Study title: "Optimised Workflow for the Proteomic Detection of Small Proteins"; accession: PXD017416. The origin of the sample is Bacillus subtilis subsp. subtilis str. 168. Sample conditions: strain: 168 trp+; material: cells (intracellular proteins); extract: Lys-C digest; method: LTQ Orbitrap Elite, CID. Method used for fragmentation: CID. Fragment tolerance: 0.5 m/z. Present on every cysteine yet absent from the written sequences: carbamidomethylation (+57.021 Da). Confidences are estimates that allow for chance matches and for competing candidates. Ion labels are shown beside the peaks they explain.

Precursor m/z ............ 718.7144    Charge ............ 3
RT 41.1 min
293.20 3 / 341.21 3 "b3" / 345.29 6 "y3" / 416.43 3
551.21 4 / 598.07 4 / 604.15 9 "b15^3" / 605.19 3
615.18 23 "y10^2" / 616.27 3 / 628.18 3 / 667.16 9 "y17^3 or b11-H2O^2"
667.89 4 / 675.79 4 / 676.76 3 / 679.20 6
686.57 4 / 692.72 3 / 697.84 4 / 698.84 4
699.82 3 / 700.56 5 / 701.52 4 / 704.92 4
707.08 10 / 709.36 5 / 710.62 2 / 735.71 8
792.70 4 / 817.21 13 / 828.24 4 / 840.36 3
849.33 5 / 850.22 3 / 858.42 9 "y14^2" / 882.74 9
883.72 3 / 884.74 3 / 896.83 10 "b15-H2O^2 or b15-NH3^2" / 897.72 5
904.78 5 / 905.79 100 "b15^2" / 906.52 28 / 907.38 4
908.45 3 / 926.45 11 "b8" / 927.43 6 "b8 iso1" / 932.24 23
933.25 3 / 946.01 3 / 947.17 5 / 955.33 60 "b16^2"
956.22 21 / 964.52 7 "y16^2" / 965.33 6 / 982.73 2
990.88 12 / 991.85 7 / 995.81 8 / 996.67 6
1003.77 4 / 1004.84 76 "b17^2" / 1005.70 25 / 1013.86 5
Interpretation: [Delta:H(2)C(2)]-EANVSFHDRLREITDVVK
Match confidence: 0.85
Modified residues: an acetaldehyde adduct on the N-terminus
Monoisotopic mass: 2153.1229 Da
Error: -0.7 ppm
Intensity explained: 51%
Backbone bonds with an ion: 7 of 17
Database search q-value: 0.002
Taxon: Bacillus subtilis
Residues whose order the peaks leave open: E1-A2, S5-D8, R9-D15